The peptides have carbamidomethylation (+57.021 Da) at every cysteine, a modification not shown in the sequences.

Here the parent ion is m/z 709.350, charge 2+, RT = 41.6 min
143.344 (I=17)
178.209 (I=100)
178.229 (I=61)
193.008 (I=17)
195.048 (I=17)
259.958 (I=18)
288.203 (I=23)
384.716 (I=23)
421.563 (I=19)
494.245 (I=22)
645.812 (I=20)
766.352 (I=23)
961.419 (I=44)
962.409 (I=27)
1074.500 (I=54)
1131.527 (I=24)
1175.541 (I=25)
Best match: K(+114.04)TIQGDEEDLR
Match probability: 0.90
Other candidates: none found
Modifications: a diglycine remnant of ubiquitin on K1; Formula: C57H96N18O24; Matched intensity: 27%; Bonds covered: 4 of 10; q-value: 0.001; From protein: Alpha-soluble NSF attachment protein (NAPA, P54920); Neutral mass: 1416.685 Da
Identified fragments: 288.203 is y2 | 961.419 is y8 | 1074.500 is y9 | 1175.541 is y10

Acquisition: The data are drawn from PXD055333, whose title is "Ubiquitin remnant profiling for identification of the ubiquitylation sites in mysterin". Material from Homo sapiens was analysed. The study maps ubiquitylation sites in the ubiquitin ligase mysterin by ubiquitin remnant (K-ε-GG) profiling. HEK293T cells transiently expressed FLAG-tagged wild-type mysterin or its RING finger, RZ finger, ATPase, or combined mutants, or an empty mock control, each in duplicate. The sample: strain: HEK293T; material: cells; genotype: mysterin RZ finger mutant (H4509A) overexpression; extract: K-ε-GG ubiquitin remnant peptide enrichment. Proteins were proteolysed with trypsin. The measurements used Orbitrap Fusion Lumos as the mass spectrometer and HCD for fragmentation.